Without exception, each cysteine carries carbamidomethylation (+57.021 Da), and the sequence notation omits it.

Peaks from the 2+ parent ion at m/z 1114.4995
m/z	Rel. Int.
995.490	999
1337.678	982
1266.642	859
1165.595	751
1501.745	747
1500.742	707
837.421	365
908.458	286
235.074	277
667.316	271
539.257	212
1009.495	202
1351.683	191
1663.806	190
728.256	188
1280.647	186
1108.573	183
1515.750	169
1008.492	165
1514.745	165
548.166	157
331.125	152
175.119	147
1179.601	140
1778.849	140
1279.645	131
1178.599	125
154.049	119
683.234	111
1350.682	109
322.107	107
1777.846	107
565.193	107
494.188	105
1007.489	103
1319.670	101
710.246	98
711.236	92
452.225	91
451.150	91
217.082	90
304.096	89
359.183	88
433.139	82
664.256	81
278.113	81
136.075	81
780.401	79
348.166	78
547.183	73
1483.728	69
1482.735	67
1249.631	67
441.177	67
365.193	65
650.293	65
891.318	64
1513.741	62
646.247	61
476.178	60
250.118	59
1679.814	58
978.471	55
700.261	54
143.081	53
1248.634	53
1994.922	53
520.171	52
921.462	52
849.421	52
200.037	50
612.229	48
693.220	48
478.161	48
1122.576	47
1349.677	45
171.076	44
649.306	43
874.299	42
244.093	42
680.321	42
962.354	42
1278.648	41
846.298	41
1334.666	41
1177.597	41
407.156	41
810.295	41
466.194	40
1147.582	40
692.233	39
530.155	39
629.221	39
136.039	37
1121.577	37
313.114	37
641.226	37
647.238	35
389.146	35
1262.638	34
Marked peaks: y1 (175.119); y2 (365.193); y3 (452.225); y4 (539.257); y5 (667.316); y6 (780.401); y7 (837.421); y8 (908.458); y9 (995.490); y10 (1108.573); y11 (1165.595); y12 (1266.642); y13 (1337.678); y14 (1500.742); y15 (1663.806); y16 (1777.846); b2 (235.074); b3 (322.107); b4 (451.150); b5 (565.193); b6 (728.256); b7 (891.318); b8 (962.354); y2-NH3 (348.166); y5-H2O (649.306); y5-NH3 (650.293); y9-NH3 (978.471); y11-H2O (1147.582); y12-H2O (1248.634); y13-H2O (1319.670); y14-H2O (1482.735); y14-NH3 (1483.728); b2-CH4SO (171.076); b3-H2O (304.096); b4-H2O (433.139); b5-H2O (547.183); b5-NH3 (548.166); b6-CH4SO (664.256); b6-H2O (710.246); b7-NH3 (874.299); a6 (700.261); internal SE (217.082); internal EN (244.093); internal NY-CO (250.118); internal NY (278.113); internal SEN-H2O (313.114); internal SEN (331.125); internal ENY-H2O (389.146); internal ENY (407.156); internal NYY (441.177); internal M[Oxidation]SEN (478.161); internal SENY (494.188); Y immonium (136.075); y12-H2O isotope (1249.631); y14 isotope (1501.745); y16 isotope (1778.849)
Candidates:
1. SM[Oxidation]SENYYATGLSAGIQSSW[Trp->Kynurenin]R [45%]
2. SM[Oxidation]SENYYATGISAGIQSSW[Trp->Kynurenin]R [45%]
I/L variants: identical fragment masses.

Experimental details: Sample from Prevotella intermedia ATCC 25611 = DSM 20706. Conditions of this sample: strain: ATCC 25611. Proteolysis: trypsin. Note that the instrument was Orbitrap Fusion Lumos.